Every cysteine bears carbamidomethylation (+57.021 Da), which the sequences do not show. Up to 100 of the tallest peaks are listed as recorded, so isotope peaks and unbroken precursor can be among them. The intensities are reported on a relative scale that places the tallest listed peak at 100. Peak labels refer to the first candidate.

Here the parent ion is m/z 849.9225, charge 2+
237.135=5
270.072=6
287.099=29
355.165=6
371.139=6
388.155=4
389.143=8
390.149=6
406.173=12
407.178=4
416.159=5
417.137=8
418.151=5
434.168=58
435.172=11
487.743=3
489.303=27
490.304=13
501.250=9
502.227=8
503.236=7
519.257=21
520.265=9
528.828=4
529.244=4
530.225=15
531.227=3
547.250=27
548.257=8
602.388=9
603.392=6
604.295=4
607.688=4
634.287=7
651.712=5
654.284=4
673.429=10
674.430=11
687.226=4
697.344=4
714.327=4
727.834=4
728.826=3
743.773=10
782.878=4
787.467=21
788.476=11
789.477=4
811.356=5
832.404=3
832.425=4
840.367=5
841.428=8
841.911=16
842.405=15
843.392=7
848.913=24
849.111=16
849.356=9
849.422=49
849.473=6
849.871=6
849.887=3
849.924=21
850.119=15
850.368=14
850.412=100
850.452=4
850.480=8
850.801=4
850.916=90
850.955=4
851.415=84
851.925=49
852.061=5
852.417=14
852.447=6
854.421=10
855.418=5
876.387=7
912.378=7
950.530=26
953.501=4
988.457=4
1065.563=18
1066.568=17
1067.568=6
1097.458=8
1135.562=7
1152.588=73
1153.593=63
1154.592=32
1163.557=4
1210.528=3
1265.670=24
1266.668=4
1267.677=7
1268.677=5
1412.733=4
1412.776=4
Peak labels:
y4: 489.303
y5 +I: 602.388
y6 +A: 673.429
y7 +N: 787.467
y8 +Y: 950.530
y9 +D: 1065.563
y10 +S: 1152.588
y11 +I: 1265.670
y12 +F: 1412.733
b3 +NGD: 287.099
b4 +F: 434.168
b5 +I: 547.250
b6 +S: 634.287
b8 +DY: 912.378
b10 +NA: 1097.458
b11 +I: 1210.528
y10-NH3: 1135.562
b3-NH3: 270.072
b4-H2O: 416.159
b4-NH3: 417.137
b5-H2O: 529.244
b5-NH3: 530.225
a4: 406.173
a5: 519.257
p++: 849.924
a4 M+1: 407.178
b4 M+1: 435.172
y4 M+1: 490.304
a5 M+1: 520.265
b5-NH3 M+1: 531.227
b5 M+1: 548.257
y5 M+1: 603.392
y7 M+1: 788.476
y7 M+2: 789.477
y9 M+1: 1066.568
y9 M+2: 1067.568
y10 M+1: 1153.593
y10 M+2: 1154.592
y11 M+1: 1266.668
Candidate: NGDFISDYNAITQIK - 99%
Calculated monoisotopic mass: 1697.8261 Da
Intensity explained: 46%
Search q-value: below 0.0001
Measured neutral mass: 1697.830 Da

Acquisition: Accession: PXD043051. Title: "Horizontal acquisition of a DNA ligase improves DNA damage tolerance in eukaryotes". Sample organism: Adineta vaga. The sample: material: whole animal soluble protein extract. Digestion protease: trypsin. Spectra from timsTOF Pro.